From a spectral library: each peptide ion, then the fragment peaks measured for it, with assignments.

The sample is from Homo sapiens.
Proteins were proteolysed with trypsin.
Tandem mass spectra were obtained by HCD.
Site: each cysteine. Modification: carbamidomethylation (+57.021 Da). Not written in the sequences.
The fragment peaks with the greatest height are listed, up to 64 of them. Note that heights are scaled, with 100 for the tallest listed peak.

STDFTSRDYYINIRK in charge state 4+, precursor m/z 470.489
102.056 6
110.072 17
116.071 39
120.081 64 Imm-F
129.102 59 y1-H2O
130.086 14 y1-NH3
136.076 100 Imm-Y
142.123 4
143.082 25
143.117 4
147.113 18 y1
161.092 20 a2
169.133 10
171.077 14 b2-H2O
173.129 6
175.119 21
183.149 4
186.124 4
187.144 16
189.087 15 b2
193.097 4
195.149 5
197.129 4
199.108 4
200.139 4 y3-NH3^2+
201.124 10
202.082 5
204.135 6
215.139 13
217.136 5
227.102 5
235.107 25
288.203 4
364.718 39
402.246 11
406.741 4
416.297 5 y3
431.228 14
461.788 4
466.281 6
482.761 5
502.335 6
513.312 11 y4-NH3
530.341 42 y4
585.332 6
592.306 4
600.312 4
628.339 4
631.369 4
641.362 4
643.424 26 y5
650.833 16
664.349 6
664.860 6
700.374 4
706.370 4 y11-NH3^2+
714.883 39 y11^2+
722.319 5
728.430 32
740.430 5
788.418 15 y12^2+
806.487 6 y6
846.414 4
885.363 6
Reliability: almost certain, 99%

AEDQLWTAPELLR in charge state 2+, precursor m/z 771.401
120.081 5
129.066 11
130.065 7
132.081 9
133.086 15
135.090 4
155.082 4
159.092 7 Imm-W
171.113 14
173.092 17 a2
175.119 19 y1
181.097 16
187.087 12
187.144 4
197.129 5
199.108 22
201.087 28 b2
214.155 4
227.103 7
242.150 5
244.093 30
255.145 6
260.139 38
269.150 7
272.172 14
288.135 18
294.181 16
312.192 12
316.114 18 b3
333.141 21
340.186 5 int. PEL
355.125 11 int. EDQ-H2O
357.177 9 int. DQL
373.135 7 int. EDQ
385.256 21
399.186 4 int. TAPE
401.287 6 y3
416.178 5 a4
444.171 16 b4
500.283 12
512.235 9
529.261 5 a5
540.304 6
557.256 14 b5
610.354 10 y5-NH3
615.309 4
627.382 45 y5
628.328 6
698.419 41 y6
708.355 4
716.358 29
725.394 5
799.467 87 y7
831.384 39
871.399 5
944.469 44
967.522 4
985.547 100 y8
1057.550 33
1098.632 27 y9
1158.600 25
1168.586 9
1237.626 6
1255.653 65
Reliability: almost certain, 99%

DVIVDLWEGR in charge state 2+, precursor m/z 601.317
118.508 3
127.089 3
169.097 6
185.166 25 int. VI-CO
187.108 100 a2
213.161 8 int. VI
213.994 11
215.104 82 b2
217.007 4
232.142 25 y2
246.938 4
255.020 12
273.031 10
283.168 7
284.010 22
315.040 6
328.187 50 b3
334.772 6
361.184 7 y3
437.422 7
455.971 6
496.999 21
547.264 40 y4
660.349 75 y5
775.377 84 y6
776.684 6
871.491 6
874.443 53 y7
987.533 37 y8
Reliability: almost certain, 99%

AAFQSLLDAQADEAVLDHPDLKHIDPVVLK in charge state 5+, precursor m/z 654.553
101.072 43 Imm-Q
102.056 16 Imm-E
110.072 25 Imm-H
115.087 31 a2
120.081 100 Imm-F
129.102 28 y1-H2O
143.082 28 b2
147.113 29 y1
159.077 37 int. DA-CO
165.103 17
173.128 24 int. SL-CO
183.077 17
187.072 56 int. DA
200.103 42 int. AQ
201.124 27 int. SL
229.119 36 int. LD
245.077 29 int. DE
260.197 20 y2
276.135 57 int. FQ
290.150 16 b3
315.131 21 int. DAQ
316.114 47 int. ADE
325.188 21
387.150 21 int. ADEA
418.209 24 b4
429.237 18 int. SLLD
459.240 16
460.782 30 y8^2+
472.257 17
487.227 17 b5-H2O
505.242 24 b5
555.387 68 y5
559.411 29
581.378 16
600.314 26 b6-H2O
613.357 18 y16^3+
618.325 49 b6
637.372 22
680.382 22
687.413 20 y12^2+
704.359 17
718.390 27 y19^3+
718.726 48 y19^3+ iso1
721.072 30
731.410 17 b7
742.069 52 y20^3+
742.406 82 y20^3+ iso1
744.755 50
755.940 24 y13^2+
756.442 26 y13^2+ iso1
759.967 18
779.086 33
781.765 23
813.452 25 y14^2+
846.438 53 b8
869.996 43 y15^2+
870.499 51 y15^2+ iso1
874.021 33
919.533 24 y16^2+
920.549 29 y8
955.552 31
1077.590 17
1081.122 15
1112.603 18 y20^2+
Reliability: almost certain, 99%

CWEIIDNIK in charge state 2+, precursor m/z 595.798
129.102 7 y1-H2O
130.065 9
130.086 6 y1-NH3
132.081 10
133.043 13 a1
147.113 13 y1
158.084 3
159.092 8 Imm-W
159.113 3
170.060 5
183.092 3
188.049 14
200.140 5
211.086 4
213.102 3
215.139 6 int. EI-CO
228.114 3
229.118 4 int. ID
230.077 8 int. DN
230.114 3
243.134 7 int. EI
246.181 3
256.108 4
257.075 3
260.197 6 y2
274.101 4
301.112 4
302.096 9
315.166 3
316.130 5 int. WE
319.122 100 a2
329.106 4 b2-H2O
330.090 6
338.208 3
342.202 4 int. IID
343.161 19 int. IDN
347.102 3
347.118 23 b2
357.213 6 y3-NH3
359.156 3
374.240 14 y3
428.251 4
453.235 3
456.244 9 int. IIDN
458.147 3 b3-H2O
471.244 3 int. EIID
472.240 7 y4-NH3
476.160 22 b3
489.267 25 y4
568.263 3
585.287 6
585.325 3 y5-NH3
589.243 3 b4
602.350 29 y5
613.358 3
613.859 4
698.368 3
715.435 20 y6
720.907 5
801.437 3
826.467 7 y7-H2O
844.478 31 y7
872.467 3
1030.557 4 y8
Reliability: almost certain, 99%